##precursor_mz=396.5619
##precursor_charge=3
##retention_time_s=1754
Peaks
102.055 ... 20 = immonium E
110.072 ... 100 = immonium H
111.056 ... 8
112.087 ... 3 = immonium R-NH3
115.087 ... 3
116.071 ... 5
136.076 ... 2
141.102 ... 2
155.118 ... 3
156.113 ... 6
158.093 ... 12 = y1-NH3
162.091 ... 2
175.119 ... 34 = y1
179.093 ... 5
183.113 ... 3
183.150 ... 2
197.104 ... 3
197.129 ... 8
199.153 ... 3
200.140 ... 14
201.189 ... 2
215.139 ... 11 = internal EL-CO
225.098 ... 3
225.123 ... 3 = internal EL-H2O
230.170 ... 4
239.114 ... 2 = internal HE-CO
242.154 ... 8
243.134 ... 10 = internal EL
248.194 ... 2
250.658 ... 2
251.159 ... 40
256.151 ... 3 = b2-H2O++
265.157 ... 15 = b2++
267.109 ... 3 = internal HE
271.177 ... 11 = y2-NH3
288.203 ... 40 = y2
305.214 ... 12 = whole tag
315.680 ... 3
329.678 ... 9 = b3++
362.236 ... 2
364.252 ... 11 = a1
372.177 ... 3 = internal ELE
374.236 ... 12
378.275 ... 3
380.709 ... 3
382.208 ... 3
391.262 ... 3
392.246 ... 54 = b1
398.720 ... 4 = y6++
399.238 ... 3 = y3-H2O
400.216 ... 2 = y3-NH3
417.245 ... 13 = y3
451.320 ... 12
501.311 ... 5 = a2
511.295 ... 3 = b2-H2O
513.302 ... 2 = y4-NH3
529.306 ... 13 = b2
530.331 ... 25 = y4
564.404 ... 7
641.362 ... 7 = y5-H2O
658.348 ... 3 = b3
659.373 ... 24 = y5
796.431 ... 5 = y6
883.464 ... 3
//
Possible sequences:
- (tmtpro)-SHELEIR (0.99)
Formula: C45[13C]7H87N13[15N]2O16
Calculated mass: 1186.6631 Da
Precursor error: +0.7 ppm
Intensity explained: 72%
Backbone bonds with an ion: 6 of 6
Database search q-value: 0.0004
Neutral mass: 1186.664 Da
Stretches of unproven order: none

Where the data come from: Derived from Arabidopsis thaliana. Sample details: material: seedlings; medium: MS solid medium. The sample was digested using trypsin. The fragmentation method was HCD, and the measurements were made on Q Exactive HF.